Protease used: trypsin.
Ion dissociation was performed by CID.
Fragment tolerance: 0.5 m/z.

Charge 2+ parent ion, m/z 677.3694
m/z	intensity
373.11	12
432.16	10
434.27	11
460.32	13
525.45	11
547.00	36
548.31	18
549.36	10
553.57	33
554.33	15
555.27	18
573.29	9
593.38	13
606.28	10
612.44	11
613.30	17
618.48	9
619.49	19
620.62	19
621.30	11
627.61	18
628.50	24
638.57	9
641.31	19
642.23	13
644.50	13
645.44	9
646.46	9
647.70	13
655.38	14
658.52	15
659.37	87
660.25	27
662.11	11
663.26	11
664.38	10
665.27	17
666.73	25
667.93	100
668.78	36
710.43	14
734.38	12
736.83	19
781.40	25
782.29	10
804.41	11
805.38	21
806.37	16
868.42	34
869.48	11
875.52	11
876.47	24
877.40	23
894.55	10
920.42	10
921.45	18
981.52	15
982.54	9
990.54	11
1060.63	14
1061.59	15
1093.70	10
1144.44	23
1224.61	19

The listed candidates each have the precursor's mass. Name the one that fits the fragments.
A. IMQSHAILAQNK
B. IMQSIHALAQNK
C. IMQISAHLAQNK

C, sequence IMQISAHLAQNK.

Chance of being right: 99%
Peak identities: 667.93 precursor-H2O^2+ | 868.42 y8 | 781.40 y7 or b7 | 876.47 b8-H2O | 981.52 y9 | 710.43 y6 | 460.32 y4 | 644.50 b6 | 373.11 b3 | 869.48 y8 iso1 | 894.55 b8 | 1093.70 b10 | 982.54 y9 iso1 | 573.29 b5 or y5